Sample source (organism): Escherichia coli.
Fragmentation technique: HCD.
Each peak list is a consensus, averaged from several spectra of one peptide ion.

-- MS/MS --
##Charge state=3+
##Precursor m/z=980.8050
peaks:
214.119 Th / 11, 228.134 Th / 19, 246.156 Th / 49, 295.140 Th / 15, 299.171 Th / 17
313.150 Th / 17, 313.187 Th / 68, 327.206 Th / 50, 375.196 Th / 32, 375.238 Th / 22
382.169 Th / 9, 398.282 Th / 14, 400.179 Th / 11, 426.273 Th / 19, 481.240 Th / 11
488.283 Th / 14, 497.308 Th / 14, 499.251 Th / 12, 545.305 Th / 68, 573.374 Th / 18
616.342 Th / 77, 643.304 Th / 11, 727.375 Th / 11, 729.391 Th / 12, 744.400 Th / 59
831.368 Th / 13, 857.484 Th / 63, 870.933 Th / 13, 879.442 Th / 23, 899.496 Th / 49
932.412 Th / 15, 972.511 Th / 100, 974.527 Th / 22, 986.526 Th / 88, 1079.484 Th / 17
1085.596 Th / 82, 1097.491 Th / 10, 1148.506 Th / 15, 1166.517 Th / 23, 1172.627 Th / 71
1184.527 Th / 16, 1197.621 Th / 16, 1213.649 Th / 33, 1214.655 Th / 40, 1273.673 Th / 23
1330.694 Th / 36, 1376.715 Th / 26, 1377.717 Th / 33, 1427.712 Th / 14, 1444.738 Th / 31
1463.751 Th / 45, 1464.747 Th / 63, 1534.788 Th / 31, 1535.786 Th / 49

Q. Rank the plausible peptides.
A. VGTSTAGSGMTFSPSQNGTSLDLQAGLEAR (prob. 99%)

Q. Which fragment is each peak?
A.
246.156  y2
295.140  int PSQ-H2O
313.150  int PSQ
313.187  int LQA
375.196  y3
400.179  int SPSQ
488.283  y4
499.251  b6-H2O
545.305  y5
616.342  y6
643.304  b8-H2O
727.375  y7-NH3
744.400  y7
831.368  b10-H2O
857.484  y8
932.412  b11-H2O
972.511  y9
1079.484  b12-H2O
1085.596  y10
1097.491  b12
1166.517  b13-H2O
1172.627  y11
1184.527  b13
1273.673  y12
1330.694  y13
1427.712  y14-NH3
1444.738  y14

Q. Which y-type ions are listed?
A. y2, y3, y4, y5, y6, y7, y8, y9, y10, y11, y12, y13 and y14.

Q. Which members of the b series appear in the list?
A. b12 and b13.

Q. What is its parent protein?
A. Antigen 43 (flu, P39180), residues 975 to 1004.